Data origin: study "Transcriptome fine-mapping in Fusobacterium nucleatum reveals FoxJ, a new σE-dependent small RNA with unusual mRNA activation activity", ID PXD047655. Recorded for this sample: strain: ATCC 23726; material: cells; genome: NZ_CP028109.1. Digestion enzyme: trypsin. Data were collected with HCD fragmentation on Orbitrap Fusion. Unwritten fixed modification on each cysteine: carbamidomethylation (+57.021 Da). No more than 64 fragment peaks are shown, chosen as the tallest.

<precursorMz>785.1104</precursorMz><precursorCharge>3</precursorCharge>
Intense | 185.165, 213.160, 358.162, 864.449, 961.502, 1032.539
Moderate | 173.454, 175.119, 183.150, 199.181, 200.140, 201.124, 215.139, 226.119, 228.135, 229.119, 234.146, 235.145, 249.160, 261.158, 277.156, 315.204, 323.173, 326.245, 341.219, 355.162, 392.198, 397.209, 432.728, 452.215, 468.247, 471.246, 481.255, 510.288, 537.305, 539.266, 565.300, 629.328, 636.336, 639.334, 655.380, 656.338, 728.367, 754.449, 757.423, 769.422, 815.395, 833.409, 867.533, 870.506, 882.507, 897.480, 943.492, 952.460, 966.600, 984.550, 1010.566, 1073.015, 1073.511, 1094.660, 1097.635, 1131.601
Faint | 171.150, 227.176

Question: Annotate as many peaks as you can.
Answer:
  234.146 y2 +SK
  397.209 y3 +Y
  510.288 y4 +I
  639.334 y5 +E
  864.449 y7 +PQ
  432.728 y7^2
  961.502 y8 +P
  481.255 y8^2
  1032.539 y9 +A
  1131.601 y10 +V
  213.160 b2 +IV
  326.245 b3 +L
  867.533 b8
  966.600 b9 +V
  1094.660 b10 +Q
  943.492 y8-18
  185.165 a2
  199.181 internal LI-28
  200.140 internal IN-28
  201.124 internal EV-28
  226.119 internal PQ
  227.176 internal LI
  228.135 internal IN
  229.119 internal EV
  249.160 internal IY-28
  277.156 internal IY
  323.173 internal PPQ
  341.219 internal LIN
  355.162 internal PQE
  452.215 internal PPQE
  468.247 internal PQEI
  565.300 internal PPQEI
  728.367 internal PPQEIY

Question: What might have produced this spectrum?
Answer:
* IVLINKGEVQQVAPPQEIYSK (secure)